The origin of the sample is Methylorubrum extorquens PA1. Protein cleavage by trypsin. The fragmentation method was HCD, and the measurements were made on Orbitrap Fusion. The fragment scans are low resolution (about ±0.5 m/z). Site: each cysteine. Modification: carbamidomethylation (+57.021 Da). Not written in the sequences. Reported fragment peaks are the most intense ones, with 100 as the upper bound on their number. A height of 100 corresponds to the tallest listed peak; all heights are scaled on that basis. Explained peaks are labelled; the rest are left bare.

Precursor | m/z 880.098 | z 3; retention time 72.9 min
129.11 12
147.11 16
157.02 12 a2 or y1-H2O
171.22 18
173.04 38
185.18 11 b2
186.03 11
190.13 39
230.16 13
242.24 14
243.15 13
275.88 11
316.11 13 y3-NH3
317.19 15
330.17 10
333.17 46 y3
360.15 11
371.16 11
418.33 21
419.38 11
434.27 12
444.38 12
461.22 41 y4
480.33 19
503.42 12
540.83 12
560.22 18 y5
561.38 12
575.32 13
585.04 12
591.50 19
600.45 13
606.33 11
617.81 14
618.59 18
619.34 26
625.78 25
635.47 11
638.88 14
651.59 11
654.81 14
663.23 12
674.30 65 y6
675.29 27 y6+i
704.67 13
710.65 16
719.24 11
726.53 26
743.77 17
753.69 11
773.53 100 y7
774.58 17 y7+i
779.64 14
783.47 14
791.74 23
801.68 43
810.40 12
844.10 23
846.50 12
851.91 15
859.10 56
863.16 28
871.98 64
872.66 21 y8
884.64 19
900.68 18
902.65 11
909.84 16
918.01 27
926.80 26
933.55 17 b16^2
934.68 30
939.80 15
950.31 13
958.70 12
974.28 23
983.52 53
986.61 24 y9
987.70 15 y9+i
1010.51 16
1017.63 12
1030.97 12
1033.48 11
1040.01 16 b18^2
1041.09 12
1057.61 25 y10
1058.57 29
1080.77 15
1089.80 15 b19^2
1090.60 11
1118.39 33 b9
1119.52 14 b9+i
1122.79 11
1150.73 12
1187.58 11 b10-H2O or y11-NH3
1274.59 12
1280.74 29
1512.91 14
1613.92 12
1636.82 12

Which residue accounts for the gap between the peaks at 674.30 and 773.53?
The gap comes to 99.23. The residue that fits is valine (V), residue mass 99.07.

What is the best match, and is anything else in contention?
1. AIEWREDSMSTQFANVVNVQGTR 98%